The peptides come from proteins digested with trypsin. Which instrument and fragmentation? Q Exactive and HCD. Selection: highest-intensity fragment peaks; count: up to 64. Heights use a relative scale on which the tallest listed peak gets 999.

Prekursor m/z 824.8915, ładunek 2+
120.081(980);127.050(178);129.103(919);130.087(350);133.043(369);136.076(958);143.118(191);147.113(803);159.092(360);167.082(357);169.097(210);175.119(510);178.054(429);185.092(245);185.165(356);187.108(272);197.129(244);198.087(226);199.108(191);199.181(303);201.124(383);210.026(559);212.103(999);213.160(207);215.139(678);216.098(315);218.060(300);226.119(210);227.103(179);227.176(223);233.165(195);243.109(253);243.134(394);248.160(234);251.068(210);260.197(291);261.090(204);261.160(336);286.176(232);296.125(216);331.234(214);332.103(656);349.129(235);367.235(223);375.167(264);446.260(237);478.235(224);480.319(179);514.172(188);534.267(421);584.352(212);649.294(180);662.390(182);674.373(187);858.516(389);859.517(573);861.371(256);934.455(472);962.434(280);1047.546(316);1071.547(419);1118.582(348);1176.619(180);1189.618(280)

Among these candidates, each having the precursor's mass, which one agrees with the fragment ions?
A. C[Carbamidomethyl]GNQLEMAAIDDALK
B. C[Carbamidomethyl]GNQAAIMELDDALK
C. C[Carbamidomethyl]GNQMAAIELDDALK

Choice B (C[Carbamidomethyl]GNQAAIMELDDALK).

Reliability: 99%
Ion assignments: {"y1-18": 129.10, "y1-17": 130.09, "a1": 133.04, "y1": 147.11, "b2": 218.06, "y2": 260.20, "y3": 331.23, "b3": 332.10, "y4": 446.26, "b5-17": 514.17, "y6": 674.37, "y8": 934.46, "y9": 1047.55, "y10": 1118.58, "y11": 1189.62}